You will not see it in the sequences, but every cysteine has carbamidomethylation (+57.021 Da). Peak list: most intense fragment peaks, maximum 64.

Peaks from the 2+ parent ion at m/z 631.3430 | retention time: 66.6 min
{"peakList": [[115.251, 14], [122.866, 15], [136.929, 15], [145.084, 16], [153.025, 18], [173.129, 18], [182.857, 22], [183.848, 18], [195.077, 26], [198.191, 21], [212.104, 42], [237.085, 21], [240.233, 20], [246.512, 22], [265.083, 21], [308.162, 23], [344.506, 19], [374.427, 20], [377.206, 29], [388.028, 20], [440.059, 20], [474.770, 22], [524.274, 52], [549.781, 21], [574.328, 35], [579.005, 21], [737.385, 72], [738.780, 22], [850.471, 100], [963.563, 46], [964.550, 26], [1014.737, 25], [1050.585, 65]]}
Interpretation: NPSLLNVFTEK, probability 0.99
Modified residues: none
Elemental formula: C57H92N14O18
Error: +0.0 ppm
Cleavages seen: 7 of 10
Protein match: HTH OST-type domain-containing protein (PBANKA_1115200, A0A509AM20)
Residues: 13-23
Residues the ladder does not order: N6-V7, T9-K11
Labelled peaks: 850.471 -> y7 | 737.385 -> y6 | 1050.585 -> y9 | 524.274 -> y4 | 963.563 -> y8 | 212.104 -> b2 | 574.328 -> y10(2+) | 377.206 -> y3 | 195.077 -> b2-NH3

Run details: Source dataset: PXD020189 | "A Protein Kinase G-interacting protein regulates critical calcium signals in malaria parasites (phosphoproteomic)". The biological material was derived from Plasmodium berghei ANKA. Sample conditions: strain: ANKA. The digesting enzyme was trypsin. Instrument for these spectra: Orbitrap Fusion Lumos.